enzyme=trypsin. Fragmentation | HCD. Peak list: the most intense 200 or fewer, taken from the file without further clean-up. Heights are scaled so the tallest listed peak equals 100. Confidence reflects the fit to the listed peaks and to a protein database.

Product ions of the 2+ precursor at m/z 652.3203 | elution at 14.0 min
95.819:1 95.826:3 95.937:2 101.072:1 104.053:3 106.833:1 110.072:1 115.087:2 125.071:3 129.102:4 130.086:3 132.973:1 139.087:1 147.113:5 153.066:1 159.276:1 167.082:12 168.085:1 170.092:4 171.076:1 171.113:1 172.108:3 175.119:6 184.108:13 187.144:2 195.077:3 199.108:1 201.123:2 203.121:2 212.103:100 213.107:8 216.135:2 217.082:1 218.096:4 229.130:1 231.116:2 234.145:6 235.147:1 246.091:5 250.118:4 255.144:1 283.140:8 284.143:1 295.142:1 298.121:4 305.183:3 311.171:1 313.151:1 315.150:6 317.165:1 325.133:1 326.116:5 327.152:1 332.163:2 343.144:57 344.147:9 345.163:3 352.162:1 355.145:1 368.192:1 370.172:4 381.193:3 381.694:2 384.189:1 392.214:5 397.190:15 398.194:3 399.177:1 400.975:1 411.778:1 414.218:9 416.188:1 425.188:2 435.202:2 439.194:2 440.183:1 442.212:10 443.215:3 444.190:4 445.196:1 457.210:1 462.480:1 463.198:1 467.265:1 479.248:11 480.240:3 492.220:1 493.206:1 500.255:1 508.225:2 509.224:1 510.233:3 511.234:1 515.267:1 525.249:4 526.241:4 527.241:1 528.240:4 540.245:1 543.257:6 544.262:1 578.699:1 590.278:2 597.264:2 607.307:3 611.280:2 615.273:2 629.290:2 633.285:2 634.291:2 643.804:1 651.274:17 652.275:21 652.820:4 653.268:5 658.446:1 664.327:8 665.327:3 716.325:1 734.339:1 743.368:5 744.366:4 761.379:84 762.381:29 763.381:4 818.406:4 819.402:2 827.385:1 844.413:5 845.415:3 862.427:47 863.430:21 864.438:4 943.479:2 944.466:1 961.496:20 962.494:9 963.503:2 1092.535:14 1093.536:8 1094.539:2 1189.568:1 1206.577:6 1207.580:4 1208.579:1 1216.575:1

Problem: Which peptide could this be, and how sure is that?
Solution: PNMVTPGQSSASK, probability 99%

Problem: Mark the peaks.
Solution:
* 212.103 = b2
* 761.379 = y8
* 343.144 = b3
* 862.427 = y9
* 762.381 = y8 13C
* 863.430 = y9 13C
* 961.496 = y10
* 1092.535 = y11
* 184.108 = a2
* 479.248 = y5
* 442.212 = b4
* 414.218 = a4
* 962.494 = y10 13C
* 344.147 = b3 13C
* 664.327 = y7
* 283.140 = internal PGQ
* 213.107 = b2 13C
* 1093.536 = y11 13C
* 1206.577 = y12
* 234.145 = y2
* 543.257 = b5
* 315.150 = a3
* 246.091 = internal NM
* 743.368 = y8-H2O
* 392.214 = y4
* 326.116 = b3-NH3
* 844.413 = y9-H2O
* 147.113 = y1
* 218.096 = internal NM-CO
* 1207.580 = y12 13C
* 744.366 = y8-H2O 13C
* 129.102 = y1-H2O
* 763.381 = y8 13C2
* 525.249 = b5-H2O
* 864.438 = y9 13C2
* 528.240 = internal PGQSSA
* 370.172 = internal PGQS
* 607.307 = y6
* 195.077 = b2-NH3
* 104.053 = imm(M)
* 845.415 = y9-H2O 13C
* 130.086 = y1-NH3
* 443.215 = b4 13C
* 381.193 = y8 2+
* 305.183 = y3
* 665.327 = y7 13C
* 203.121 = internal MV-CO
* 201.123 = internal VT
* 231.116 = internal MV
* 425.188 = b4-NH3
* 1094.539 = y11 13C2
* 332.163 = internal MVT
* 590.278 = y6-NH3
* 943.479 = y10-H2O
* 381.694 = y8 2+ 13C
* 963.503 = y10 13C2
* 216.135 = y2-H2O
* 515.267 = a5
* 1208.579 = y12 13C2
* 944.466 = y10-NH3
* 325.133 = b3-H2O
* 544.262 = b5 13C
* 101.072 = imm(Q)
* 171.113 = internal TP-CO
* 384.189 = internal TPGQ
* 199.108 = internal TP
* 284.143 = internal PGQ 13C
* 643.804 = precursor-NH3 2+
* 235.147 = y2 13C

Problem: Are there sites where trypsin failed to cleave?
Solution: Missed cleavages: none.

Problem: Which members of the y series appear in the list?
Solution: y1, y2, y3, y4, y5, y6, y7, y8, y9, y10, y11 and y12.